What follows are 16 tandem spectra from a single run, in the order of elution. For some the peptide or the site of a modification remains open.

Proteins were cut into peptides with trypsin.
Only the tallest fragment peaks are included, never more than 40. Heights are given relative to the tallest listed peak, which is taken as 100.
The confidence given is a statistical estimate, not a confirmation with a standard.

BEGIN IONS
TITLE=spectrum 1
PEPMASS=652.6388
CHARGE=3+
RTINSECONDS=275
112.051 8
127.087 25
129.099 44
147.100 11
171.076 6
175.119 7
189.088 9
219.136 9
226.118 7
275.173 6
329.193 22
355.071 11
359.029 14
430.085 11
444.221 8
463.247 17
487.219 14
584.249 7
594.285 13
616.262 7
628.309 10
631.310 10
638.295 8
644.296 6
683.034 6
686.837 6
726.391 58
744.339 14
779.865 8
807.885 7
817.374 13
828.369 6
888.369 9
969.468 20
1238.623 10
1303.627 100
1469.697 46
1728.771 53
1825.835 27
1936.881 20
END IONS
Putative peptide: GDKGEP[+15.9949]GSSGVDGAPGKDGPR
Confidence: 35%
Could also be: anything else (65%)
Peak labels: 726.391 [y7], 1469.697 [y16], 329.193 [y3], 969.468 [y10], 487.219 [b5], 888.369 [b10], 444.221 [y4], 226.118 [int GAP], 175.119 [y1], 171.076 [b4-NH3++]

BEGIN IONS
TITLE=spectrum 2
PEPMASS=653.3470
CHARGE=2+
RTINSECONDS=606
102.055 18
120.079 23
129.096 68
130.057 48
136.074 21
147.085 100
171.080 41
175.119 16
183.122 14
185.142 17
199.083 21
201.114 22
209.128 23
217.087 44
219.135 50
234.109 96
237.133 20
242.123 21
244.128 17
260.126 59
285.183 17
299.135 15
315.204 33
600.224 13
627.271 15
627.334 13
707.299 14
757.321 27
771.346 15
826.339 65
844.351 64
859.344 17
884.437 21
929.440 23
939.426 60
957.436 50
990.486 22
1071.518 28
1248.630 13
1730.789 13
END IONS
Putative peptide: VLAHLDEPDPAK isolated at M+1
Confidence: 30%
Could also be: anything else (70%)
Peak labels: 315.204 [y3], 990.486 [b9], 884.437 [y8], 102.055 [immonium E], 771.346 [y7]

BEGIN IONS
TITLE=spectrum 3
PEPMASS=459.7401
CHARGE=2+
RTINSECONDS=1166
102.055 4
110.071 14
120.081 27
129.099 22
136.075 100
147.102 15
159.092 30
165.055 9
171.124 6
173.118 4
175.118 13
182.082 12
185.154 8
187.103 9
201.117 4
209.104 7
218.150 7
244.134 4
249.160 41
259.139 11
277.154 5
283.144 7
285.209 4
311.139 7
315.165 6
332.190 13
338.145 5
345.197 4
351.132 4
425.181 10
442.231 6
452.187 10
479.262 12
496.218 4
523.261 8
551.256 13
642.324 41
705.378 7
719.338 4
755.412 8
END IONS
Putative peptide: YIYFNAK
Confidence: 99%
Could also be: n/a
Modified residues: none; Mass error: +1.0 ppm; Bond coverage: 5 of 6; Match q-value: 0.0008; Order not shown by the fragments: A6-K7
Peak labels: 136.075 [immonium Y], 642.324 [y5], 249.160 [a2], 120.081 [immonium F], 332.190 [y3], 479.262 [y4], 425.181 [int YFN], 755.412 [y6], 218.150 [y2], 283.144 [int YF-CO], 311.139 [int YF], 315.165 [y3-NH3], 277.154 [b2], 496.218 [int YFNA]

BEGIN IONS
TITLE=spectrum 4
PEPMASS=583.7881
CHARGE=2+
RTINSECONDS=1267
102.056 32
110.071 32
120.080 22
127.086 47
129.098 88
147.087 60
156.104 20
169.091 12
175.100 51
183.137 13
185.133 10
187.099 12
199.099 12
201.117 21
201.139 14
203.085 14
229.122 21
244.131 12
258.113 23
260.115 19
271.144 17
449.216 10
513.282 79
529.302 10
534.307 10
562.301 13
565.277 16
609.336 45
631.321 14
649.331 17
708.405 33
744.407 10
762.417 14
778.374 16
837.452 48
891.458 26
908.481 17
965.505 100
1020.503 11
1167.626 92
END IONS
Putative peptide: LPDHVSLEEGA
Confidence: 90%
Could also be: n/a
Modified residues: none; Mass error: +0.1 ppm; Bond coverage: 5 of 10; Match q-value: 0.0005; Order not shown by the fragments: L1-V5, G10-A11
Peak labels: 102.056 [immonium E], 110.071 [immonium H], 891.458 [b8], 649.331 [b6], 631.321 [b6-H2O], 762.417 [b7], 562.301 [b5], 1020.503 [b9], 744.407 [b7-H2O], 534.307 [a5]

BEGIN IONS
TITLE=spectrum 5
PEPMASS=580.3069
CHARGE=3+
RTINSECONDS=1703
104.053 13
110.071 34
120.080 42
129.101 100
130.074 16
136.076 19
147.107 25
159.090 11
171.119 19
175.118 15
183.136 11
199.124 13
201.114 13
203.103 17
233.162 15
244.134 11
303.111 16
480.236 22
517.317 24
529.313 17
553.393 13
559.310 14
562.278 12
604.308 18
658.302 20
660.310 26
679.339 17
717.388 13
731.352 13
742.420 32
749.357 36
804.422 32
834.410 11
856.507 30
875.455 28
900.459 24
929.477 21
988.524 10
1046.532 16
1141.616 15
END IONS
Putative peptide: HINDPTAIASLQDSVR isolated at M+2
Confidence: 90%
Could also be: n/a
Modified residues: none; Bond coverage: 6 of 15; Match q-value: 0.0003; Order not shown by the fragments: H1-A7, Q12-V15
Peak labels: 749.357 [b7], 110.071 [immonium H], 804.422 [y7], 875.455 [y8], 660.310 [b6-H2O], 604.308 [y5], 175.118 [y1], 717.388 [y6], 731.352 [b7-H2O], 988.524 [y9]

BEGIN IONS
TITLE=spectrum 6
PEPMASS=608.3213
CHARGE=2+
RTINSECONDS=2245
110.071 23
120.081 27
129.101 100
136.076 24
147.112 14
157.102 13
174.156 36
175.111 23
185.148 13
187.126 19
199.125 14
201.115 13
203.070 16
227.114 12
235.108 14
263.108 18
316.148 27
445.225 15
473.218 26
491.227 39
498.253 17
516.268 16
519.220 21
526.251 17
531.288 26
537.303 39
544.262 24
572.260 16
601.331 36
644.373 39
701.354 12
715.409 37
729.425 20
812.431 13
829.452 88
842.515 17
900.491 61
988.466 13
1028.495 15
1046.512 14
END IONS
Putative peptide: SDLANAINEIR
Confidence: 99%
Could also be: n/a
Modified residues: none; Mass error: +2.1 ppm; Bond coverage: 5 of 10; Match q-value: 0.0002; Order not shown by the fragments: S1-L3, N8-R11
Peak labels: 829.452 [y7], 900.491 [y8], 644.373 [y5], 715.409 [y6], 316.148 [b3], 531.288 [y4], 812.431 [y7-NH3]

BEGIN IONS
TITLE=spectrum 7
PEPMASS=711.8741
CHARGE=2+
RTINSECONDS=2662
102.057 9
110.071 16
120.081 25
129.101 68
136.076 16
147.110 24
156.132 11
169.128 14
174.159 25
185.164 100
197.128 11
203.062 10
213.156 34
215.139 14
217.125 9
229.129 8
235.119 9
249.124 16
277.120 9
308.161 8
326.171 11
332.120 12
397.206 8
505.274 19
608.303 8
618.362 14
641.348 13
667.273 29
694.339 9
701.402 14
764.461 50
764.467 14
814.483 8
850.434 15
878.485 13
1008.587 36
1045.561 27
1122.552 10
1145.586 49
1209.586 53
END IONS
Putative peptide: LVSDEIM[+15.9949]INMIK isolated at M+1
Confidence: 90%
Could also be: n/a
Modified residues: oxidation on M7; Bond coverage: 5 of 11; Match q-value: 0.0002; Order not shown by the fragments: L1-V2, D4-E5, I6-M7, N9-K12
Peak labels: 185.164 [a2], 129.101 [y1-H2O], 1209.586 [y10], 1145.586 [y10-CH4SO], 213.156 [b2], 505.274 [y4], 701.402 [y6-CH4SO], 618.362 [y5], 878.485 [y7], 1122.552 [y9], 397.206 [b4-H2O], 814.483 [y7-CH4SO]

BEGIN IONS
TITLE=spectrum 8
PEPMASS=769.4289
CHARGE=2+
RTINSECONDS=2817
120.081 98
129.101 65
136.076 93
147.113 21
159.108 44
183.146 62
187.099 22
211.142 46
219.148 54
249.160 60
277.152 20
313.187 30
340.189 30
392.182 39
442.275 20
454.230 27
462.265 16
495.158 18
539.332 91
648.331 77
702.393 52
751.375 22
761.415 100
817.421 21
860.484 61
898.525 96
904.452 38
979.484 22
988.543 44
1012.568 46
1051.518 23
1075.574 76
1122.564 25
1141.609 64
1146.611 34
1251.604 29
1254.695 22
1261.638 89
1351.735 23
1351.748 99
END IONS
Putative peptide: SVPLENPAEVELLK
Confidence: 90%
Could also be: n/a
Modified residues: none; Mass error: +2.2 ppm; Bond coverage: 6 of 13; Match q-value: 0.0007; Order not shown by the fragments: S1-V2, P7-L13
Peak labels: 1351.748 [y12], 898.525 [y8], 1261.638 [b12-NH3], 129.101 [y1-H2O], 1141.609 [y10], 1012.568 [y9], 340.189 [int PLE], 454.230 [int PLEN], 1254.695 [y11], 147.113 [y1]

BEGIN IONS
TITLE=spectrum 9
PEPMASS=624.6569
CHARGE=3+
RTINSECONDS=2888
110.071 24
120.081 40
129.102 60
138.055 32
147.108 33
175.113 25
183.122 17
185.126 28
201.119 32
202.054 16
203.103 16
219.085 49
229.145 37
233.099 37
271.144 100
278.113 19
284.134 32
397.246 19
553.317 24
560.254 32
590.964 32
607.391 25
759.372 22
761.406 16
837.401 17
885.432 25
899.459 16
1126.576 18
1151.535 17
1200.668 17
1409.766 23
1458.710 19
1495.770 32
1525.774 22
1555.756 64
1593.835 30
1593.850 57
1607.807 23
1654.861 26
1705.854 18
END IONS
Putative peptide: YNPSALVDHLDVESALK isolated at M+1
Confidence: 70%
Could also be: anything else (30%)
Peak labels: 129.102 [y1-H2O], 1593.850 [y15], 110.071 [immonium H], 1409.766 [y13], 278.113 [b2], 1126.576 [y10], 761.406 [y7]

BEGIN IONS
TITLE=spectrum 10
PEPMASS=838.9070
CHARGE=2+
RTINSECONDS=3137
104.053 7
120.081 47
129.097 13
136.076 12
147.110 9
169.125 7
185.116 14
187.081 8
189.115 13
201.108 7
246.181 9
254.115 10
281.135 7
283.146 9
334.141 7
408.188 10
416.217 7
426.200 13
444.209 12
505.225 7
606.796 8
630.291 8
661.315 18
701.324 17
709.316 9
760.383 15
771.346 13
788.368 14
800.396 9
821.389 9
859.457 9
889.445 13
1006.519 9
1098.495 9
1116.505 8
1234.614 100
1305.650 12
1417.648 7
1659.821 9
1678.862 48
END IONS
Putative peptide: GAAAANFNAPGSSLMGAVA
Confidence: 60%
Could also be: anything else (40%)
Peak labels: 120.081 [immonium F], 788.368 [b9], 889.445 [y10], 771.346 [b9-NH3], 1098.495 [b13-H2O], 1116.505 [b13], 1417.648 [b16], 104.053 [immonium M]

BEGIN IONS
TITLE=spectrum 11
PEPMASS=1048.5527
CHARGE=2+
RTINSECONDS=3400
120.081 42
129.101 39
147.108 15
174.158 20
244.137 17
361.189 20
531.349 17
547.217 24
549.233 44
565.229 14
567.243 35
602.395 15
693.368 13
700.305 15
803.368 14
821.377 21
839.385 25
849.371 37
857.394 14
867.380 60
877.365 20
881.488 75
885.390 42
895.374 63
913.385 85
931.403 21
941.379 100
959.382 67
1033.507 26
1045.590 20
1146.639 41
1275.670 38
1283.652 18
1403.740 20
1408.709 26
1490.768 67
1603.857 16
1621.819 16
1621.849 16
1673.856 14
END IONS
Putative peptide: NVFLPLFEVTQNPQSHPK isolated at M+1
Confidence: 40%
Could also be: anything else (60%)
Peak labels: 120.081 [immonium F], 129.101 [y1-H2O], 361.189 [b3], 1621.819 [y14], 693.368 [y6]

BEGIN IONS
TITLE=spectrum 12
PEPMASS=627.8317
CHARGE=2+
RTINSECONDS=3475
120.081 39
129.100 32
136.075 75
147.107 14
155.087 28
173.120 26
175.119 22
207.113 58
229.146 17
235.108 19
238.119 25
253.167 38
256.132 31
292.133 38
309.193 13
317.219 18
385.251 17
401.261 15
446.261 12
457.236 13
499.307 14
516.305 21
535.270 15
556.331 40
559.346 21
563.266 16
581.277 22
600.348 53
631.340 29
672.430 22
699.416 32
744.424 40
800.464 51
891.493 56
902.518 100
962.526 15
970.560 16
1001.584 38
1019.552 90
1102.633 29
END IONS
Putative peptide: AYGAFIDDLIR isolated at M+1
Confidence: 99%
Could also be: n/a
Modified residues: none; Bond coverage: 6 of 10; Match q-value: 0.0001; Order not shown by the fragments: A1-Y2, D7-I10
Peak labels: 1019.552 [y9], 136.075 [immonium Y], 207.113 [a2], 891.493 [y7], 744.424 [y6], 120.081 [immonium F], 631.340 [y5], 175.119 [y1], 235.108 [b2], 962.526 [y8]

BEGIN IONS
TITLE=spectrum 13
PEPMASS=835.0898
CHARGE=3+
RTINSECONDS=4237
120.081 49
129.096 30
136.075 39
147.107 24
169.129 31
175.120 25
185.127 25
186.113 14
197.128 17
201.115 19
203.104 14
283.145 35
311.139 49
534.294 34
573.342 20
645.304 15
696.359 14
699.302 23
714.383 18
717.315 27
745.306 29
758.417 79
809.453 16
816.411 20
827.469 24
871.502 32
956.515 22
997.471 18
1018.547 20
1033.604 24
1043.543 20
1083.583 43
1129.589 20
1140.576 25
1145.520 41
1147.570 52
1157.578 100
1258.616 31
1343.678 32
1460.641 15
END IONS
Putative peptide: ESLRDIIESNPVEM[+15.9949]LGQGIIDR isolated at M+3
Confidence: 60%
Could also be: ESLRDIIESN[+0.9840]PVEM[+15.9949]LGQGIIDR isolated at M+2 (25%)
Deamidation and a 13C precursor both add about 1 Da.
Peak labels (top candidate): 1157.578 [b10], 758.417 [y7], 1147.570 [y10], 1083.583 [y10-CH4SO], 1343.678 [y12], 871.502 [y8], 1140.576 [b10-NH3], 175.120 [y1], 827.469 [b7], 956.515 [b8], 573.342 [y5], 1018.547 [y9], 1129.589 [y10-H2O], 1043.543 [b9], 714.383 [b6], 197.128 [int PV], 809.453 [b7-H2O], 696.359 [b6-H2O]

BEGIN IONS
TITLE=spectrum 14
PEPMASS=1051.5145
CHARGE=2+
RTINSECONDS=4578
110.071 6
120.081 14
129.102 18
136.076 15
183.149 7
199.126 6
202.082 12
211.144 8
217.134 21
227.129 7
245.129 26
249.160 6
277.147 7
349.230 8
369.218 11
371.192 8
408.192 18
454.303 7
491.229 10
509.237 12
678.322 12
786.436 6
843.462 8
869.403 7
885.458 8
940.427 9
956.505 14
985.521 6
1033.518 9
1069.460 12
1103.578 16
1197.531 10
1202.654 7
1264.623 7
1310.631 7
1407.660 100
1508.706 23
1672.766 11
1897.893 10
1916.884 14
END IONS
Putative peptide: LAPFYTPLQEFDESWTR isolated at M+2
Confidence: 90%
Could also be: n/a
Modified residues: none; Bond coverage: 6 of 16; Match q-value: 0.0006; Order not shown by the fragments: L1-Y5, P7-L8, F11-D12, E13-R17
Peak labels: 1407.660 [y11], 1508.706 [y12], 408.192 [int PFY], 136.076 [immonium Y], 120.081 [immonium F], 678.322 [y5], 1069.460 [y8], 1897.893 [y15-H2O], 1197.531 [y9], 940.427 [y7], 371.192 [int LQE]

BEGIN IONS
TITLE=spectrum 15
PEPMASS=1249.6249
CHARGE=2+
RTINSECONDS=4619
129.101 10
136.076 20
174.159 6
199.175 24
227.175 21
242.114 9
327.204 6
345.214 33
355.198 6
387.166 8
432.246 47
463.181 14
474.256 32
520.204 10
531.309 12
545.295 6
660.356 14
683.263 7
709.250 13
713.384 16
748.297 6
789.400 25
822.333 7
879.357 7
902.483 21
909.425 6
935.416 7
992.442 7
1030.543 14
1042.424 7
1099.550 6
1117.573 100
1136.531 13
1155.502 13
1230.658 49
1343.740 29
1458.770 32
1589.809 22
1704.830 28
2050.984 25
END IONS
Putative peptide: no reliable match

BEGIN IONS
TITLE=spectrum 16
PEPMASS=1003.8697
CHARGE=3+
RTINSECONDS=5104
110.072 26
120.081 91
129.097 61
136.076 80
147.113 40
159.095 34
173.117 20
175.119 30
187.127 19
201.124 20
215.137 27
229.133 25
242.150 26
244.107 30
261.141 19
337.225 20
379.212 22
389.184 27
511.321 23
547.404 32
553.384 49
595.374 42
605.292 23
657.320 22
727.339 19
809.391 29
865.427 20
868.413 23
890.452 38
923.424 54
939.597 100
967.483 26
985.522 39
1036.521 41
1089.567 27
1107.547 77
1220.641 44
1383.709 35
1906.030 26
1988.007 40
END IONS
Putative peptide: VQVLDQLLLPYQSQYLAINSIDDGFR isolated at M+1
Confidence: 85%
Could also be: anything else (15%)
Modified residues: none; Bond coverage: 8 of 25; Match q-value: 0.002; Order not shown by the fragments: V1-Q14, S20-D23, G24-F25
Peak labels: 120.081 [immonium F], 136.076 [immonium Y], 1107.547 [y10], 923.424 [y8], 1220.641 [y11], 1036.521 [y9], 1383.709 [y12], 175.119 [y1], 809.391 [y7], 389.184 [int PYQ], 379.212 [y3]